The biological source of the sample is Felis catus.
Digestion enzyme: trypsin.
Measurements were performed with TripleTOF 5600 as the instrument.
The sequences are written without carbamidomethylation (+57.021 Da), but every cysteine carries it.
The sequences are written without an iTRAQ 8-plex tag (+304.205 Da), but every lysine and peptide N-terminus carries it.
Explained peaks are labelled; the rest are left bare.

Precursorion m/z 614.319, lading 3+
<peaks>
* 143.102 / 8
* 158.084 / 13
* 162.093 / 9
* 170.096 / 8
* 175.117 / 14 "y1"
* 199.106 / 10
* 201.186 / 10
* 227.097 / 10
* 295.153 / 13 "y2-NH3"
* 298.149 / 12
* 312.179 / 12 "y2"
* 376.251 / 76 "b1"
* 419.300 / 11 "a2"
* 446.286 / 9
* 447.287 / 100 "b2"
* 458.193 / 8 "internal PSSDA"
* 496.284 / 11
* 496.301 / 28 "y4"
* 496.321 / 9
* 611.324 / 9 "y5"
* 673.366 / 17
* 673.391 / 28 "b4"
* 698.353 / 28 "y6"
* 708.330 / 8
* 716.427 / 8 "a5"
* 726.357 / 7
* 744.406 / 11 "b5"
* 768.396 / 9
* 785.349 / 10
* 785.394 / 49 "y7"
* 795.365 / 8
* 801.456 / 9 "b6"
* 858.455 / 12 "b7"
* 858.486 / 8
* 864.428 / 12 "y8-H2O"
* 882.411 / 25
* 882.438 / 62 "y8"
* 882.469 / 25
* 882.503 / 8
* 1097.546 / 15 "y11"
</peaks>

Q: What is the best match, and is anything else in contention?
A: AAPEAGGTPSSDAIHR
Est. probability: 99%
Other candidates: none found

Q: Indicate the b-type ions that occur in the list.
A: b1, b2, b4, b5, b6 and b7.

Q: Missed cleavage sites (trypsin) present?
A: The peptide contains none.